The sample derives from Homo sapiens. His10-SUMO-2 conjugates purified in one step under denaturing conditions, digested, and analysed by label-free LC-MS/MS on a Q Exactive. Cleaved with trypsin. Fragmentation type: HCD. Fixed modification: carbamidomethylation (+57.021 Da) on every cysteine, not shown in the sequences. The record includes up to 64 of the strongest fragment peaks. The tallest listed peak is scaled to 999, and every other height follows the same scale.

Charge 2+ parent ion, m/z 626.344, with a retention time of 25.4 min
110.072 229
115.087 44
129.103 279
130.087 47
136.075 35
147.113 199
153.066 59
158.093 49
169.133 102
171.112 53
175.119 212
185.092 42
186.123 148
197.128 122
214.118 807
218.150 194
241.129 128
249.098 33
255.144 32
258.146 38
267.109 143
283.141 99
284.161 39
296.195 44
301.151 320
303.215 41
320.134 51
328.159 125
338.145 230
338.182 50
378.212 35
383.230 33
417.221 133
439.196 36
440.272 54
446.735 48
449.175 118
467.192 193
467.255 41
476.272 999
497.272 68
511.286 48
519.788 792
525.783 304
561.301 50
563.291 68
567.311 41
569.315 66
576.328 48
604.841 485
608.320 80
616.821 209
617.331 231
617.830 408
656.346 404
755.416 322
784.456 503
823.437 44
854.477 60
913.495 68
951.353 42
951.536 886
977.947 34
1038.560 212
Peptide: [Carbamyl]-GISPVVSEHRK (prob. 0.99)
Molecular formula: C53H90N18O17
Share of listed intensity explained: 66%
Peak assignments:
  110.072 imm(H)
  129.103 y1-H2O
  130.087 y1-NH3
  147.113 y1
  169.133 internal PV-CO
  185.092 internal SP
  186.123 a2
  197.128 internal PV
  214.118 b2
  249.098 internal EH-H2O
  267.109 internal EH
  283.141 b3-H2O
  284.161 internal SPV
  296.195 internal PVV
  301.151 b3
  303.215 y2
  378.212 y6++
  383.230 internal SPVV
  440.272 y3
  476.272 y8++
  497.272 b5
  519.788 y9++
  569.315 y4
  576.328 y10++
  617.331 prec-H2O++
  617.830 prec-NH3++
  656.346 y5
  755.416 y6
  854.477 y7
  951.536 y8
  1038.560 y9